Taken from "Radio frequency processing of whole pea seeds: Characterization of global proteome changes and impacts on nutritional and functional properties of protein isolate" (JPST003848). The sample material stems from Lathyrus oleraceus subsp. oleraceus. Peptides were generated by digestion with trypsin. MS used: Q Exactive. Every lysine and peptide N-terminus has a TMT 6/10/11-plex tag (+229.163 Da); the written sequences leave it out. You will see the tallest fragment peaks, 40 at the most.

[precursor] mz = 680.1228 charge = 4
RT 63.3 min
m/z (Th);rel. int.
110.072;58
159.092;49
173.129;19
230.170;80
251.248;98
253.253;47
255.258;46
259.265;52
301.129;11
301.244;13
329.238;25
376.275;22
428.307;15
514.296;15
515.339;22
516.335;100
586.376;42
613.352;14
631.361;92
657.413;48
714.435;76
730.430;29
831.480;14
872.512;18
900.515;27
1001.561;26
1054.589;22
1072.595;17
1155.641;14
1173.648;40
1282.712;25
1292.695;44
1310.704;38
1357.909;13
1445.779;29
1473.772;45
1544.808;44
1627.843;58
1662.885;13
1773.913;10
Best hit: VVSAAGWTATHYATQLTVDGT(-h2o)K
ID confidence: probable
Also possible: -
Modified residues: dehydration on T21
Chemical formula: C117[13C]8H195N29[15N]2O36
Monoisotopic mass: 2716.4590 Da
Mass error: +1.1 ppm
Share of listed intensity explained: 78%
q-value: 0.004
Source protein: Seed biotin-containing protein SBP65 (KIW84_057599, A0A9D4X1H4)
Residues: 389-410
Neutral mass: 2716.462 Da
Order not fixed by the main ion series: T14-Q15, G20-T21
Fragment ions: 516.34 = y3, 631.36 = y4, 230.17 = intact tag, 714.44 = b6, 110.07 = Imm-H, 1627.84 = b14-H2O, 159.09 = Imm-W, 657.41 = b5, 1473.77 = b12, 1292.70 = b11-H2O, 1544.81 = b13, 586.38 = b4, 1173.65 = b10, 1310.70 = b11, 730.43 = y5, 1445.78 = a12, 900.52 = b7, 1001.56 = b8, 1282.71 = a11, 329.24 = b1, 376.28 = y1, 1054.59 = b9-H2O, 515.34 = b3, 1072.60 = b9, 428.31 = b2, 613.35 = y4-H2O, 831.48 = y6, 1155.64 = b10-H2O, 301.24 = a1, 301.13 = HY internal, 1773.91 = b15